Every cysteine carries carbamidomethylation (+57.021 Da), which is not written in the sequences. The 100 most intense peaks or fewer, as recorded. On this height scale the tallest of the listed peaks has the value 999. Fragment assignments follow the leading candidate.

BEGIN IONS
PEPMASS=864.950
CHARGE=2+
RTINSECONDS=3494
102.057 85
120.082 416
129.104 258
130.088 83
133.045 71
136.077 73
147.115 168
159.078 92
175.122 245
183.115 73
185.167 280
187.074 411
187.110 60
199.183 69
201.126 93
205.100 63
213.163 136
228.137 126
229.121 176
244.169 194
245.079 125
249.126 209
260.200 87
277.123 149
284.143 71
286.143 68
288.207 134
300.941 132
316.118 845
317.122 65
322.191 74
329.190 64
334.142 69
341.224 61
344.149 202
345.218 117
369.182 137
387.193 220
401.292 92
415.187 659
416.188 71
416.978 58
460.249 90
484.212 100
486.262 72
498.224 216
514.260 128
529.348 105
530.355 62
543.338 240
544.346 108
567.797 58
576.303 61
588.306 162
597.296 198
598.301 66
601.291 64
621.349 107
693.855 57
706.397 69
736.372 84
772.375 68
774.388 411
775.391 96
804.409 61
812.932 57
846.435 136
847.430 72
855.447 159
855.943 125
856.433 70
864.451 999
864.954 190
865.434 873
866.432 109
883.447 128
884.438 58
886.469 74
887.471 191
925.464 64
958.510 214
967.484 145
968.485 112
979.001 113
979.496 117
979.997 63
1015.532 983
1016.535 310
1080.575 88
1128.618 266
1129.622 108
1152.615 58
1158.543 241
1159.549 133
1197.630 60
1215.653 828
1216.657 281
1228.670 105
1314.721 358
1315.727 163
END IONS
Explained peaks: y1+ at 147.115, y2+ at 244.169, y3+ at 345.218, y4+ at 460.249, y5+ at 588.306, y6+ at 774.388, y7+ at 887.471, y8+ at 958.510, y9+ at 1015.532, y10+ at 1128.618, y11+ at 1215.653, y12+ at 1314.721, b2+ at 187.074, b3+ at 316.118, b4+ at 415.187, b5+ at 514.260, b6+ at 601.291, y1-H2O+ at 129.104, y1-NH3+ at 130.088, a2+ at 159.078, a4+ at 387.193, a5+ at 486.262, prec-NH3++ at 856.433, prec++ at 864.954, int. SL-H2O at 183.115, int. VS at 187.110, int. SL at 201.126, int. EV at 229.121, int. DE at 245.079, int. DEV at 344.149, E immonium at 102.057, b3+ iso1 at 317.122, b4+ iso1 at 416.188, y6+ iso1 at 775.391, y9+ iso1 at 1016.535, y10+ iso1 at 1129.622, y11+ iso1 at 1216.657, y12+ iso1 at 1315.727
Call: ADEVVSLGAIWQDTPK (confidence 0.90)
Modified residues: none | Share of listed intensity explained: 51% | Bond coverage: 14 of 15 | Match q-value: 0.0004 | Precursor neutral mass: 1727.885 Da
Likely also present: FGVTGLSMGGITTCGALTCYPWIK, charge 3, m/z 864.10; its peaks: b2+ at 205.100, y2+ at 260.200, y4+ at 543.338, y5+ at 706.397, y6+ at 866.432, y7+ at 967.484, y8+ at 1080.575

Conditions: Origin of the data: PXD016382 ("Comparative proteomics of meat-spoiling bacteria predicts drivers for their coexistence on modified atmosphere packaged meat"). Sample conditions: material: bacterial cells; medium: meat simulation medium; time: exponential growth phase. The peptides come from proteins digested with trypsin. For these measurements the instrument was Q Exactive HF-X and fragmentation was done by HCD.